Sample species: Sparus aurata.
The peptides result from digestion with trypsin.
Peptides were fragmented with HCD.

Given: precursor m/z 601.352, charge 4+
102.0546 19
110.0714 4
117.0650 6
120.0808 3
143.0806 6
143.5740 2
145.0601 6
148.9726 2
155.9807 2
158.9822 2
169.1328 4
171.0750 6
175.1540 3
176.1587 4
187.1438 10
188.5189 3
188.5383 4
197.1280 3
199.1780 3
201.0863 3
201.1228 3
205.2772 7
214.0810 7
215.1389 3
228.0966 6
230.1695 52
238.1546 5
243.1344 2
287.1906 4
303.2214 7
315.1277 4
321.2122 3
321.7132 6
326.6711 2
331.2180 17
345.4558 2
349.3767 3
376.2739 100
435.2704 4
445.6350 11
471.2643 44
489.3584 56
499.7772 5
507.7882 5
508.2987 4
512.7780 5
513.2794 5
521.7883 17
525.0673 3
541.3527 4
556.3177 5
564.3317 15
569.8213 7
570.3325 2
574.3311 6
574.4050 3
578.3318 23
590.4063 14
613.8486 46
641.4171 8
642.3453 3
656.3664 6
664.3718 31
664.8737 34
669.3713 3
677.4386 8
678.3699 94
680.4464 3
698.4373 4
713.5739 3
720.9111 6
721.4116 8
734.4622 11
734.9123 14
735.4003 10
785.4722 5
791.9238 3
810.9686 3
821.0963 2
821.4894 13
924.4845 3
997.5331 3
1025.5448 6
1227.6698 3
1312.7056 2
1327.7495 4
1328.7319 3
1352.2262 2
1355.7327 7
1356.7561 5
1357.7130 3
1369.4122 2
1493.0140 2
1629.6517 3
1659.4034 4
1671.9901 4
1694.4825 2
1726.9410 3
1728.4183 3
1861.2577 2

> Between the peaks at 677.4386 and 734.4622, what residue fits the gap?
The gap comes to 57.0236. The residue that fits is glycine (G), residue mass 57.0215.

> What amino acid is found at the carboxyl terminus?
Lysine (K).

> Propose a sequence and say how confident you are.
[TMT6plex]-TPIREDTLAELLSGSTLK[TMT6plex], probability 0.99

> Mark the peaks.
102.0546: E immonium
117.0650: SG-CO internal
145.0601: SG internal
187.1438: TL-CO internal
197.1280: TL-H2O internal
201.0863: AE internal
201.1228: LS internal
215.1389: TL internal
230.1695: cleaved tag
243.1344: EL internal
287.1906: y3-NH3 2+
303.2214: a1
331.2180: b1
376.2739: y1
471.2643: b6 2+
489.3584: y2
512.7780: b7-H2O 2+
513.2794: b7-NH3 2+
521.7883: b7 2+
541.3527: b3
569.8213: b8-NH3 2+
570.3325: b8-NH3 2+ isotope
578.3318: b8 2+
590.4063: y3
613.8486: b9 2+
669.3713: b10-H2O 2+
677.4386: y4
678.3699: b10 2+
734.4622: y5
734.9123: b11 2+
821.4894: y6
1025.5448: b7-NH3
1327.7495: a10
1328.7319: a10 isotope
1355.7327: b10
1356.7561: b10 isotope